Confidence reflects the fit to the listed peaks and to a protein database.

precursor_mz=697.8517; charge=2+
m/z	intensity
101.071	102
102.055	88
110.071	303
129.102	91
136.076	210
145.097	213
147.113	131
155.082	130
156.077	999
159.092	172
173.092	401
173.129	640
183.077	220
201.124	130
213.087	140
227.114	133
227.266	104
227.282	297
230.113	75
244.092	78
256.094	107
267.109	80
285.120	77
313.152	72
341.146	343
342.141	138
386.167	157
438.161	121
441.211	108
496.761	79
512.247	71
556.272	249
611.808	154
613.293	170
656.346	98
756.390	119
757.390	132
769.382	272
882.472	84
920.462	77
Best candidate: ATPDQLGVTAVDAH
Posterior probability: 0.99
Alternative assignments: none
Modified residues: none | Formula: C59H95N17O22 | Error: +3.6 ppm | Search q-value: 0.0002 | Peptide ends: one end was not made by the enzyme | Order not shown by the fragments: A1-T2, P3-Q5, G7-V8
Fragment ions: 101.07 -> imm Q | 110.07 -> imm H | 145.10 -> a2 | 155.08 -> b2-18 | 156.08 -> y1 | 173.09 -> b2 | 173.13 -> internal-VT-28 | 201.12 -> internal-VT | 213.09 -> internal-PD | 227.11 -> y2 | 244.09 -> internal-DQ | 341.15 -> internal-PDQ | 342.14 -> y3 | 441.21 -> y4 | 496.76 -> y10-18(2+) | 512.25 -> y5 | 611.81 -> y12(2+) | 613.29 -> y6 | 769.38 -> y8 | 882.47 -> y9

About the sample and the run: Digestion was done with trypsin. Fragmentation method: HCD.